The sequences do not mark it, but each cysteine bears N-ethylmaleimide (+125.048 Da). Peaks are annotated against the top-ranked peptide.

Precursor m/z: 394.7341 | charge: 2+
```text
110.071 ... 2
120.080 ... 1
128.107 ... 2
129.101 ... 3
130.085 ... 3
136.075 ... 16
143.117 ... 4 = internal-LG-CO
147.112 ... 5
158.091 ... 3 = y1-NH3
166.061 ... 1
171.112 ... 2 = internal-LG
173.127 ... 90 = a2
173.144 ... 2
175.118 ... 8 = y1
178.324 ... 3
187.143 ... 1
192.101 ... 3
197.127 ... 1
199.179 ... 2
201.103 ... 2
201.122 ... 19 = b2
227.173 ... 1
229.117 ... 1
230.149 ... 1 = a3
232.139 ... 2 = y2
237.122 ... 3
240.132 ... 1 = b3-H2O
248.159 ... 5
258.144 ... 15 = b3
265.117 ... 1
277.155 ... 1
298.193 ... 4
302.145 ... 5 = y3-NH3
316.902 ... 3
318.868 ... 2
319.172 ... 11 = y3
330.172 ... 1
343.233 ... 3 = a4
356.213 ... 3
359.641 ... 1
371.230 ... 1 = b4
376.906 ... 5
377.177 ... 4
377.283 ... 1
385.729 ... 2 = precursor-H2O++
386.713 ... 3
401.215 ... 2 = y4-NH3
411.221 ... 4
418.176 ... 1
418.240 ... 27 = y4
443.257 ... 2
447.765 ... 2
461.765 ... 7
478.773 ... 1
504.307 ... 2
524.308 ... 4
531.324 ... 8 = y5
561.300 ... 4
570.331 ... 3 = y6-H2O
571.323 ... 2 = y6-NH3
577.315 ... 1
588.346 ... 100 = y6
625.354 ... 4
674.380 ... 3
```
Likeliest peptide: SLGLVSGR (0.99)
Modifications: none
Elemental formula: C33H61N11O11
Monoisotopic mass: 787.4552 Da
Matched intensity: 71%
Backbone bonds with an ion: 6 of 7
Observed mass: 787.454 Da
Order not fixed by the main ion series: S1-L2

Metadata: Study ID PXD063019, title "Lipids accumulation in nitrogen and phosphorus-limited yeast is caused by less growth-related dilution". The study's record names Yarrowia lipolytica and Rhodotorula toruloides. The sample: strain: IFO0880; material: cells; method: label-free data-dependent acquisition, Orbitrap Fusion Lumos. Proteolysis: trypsin. Peptide fragmentation: HCD.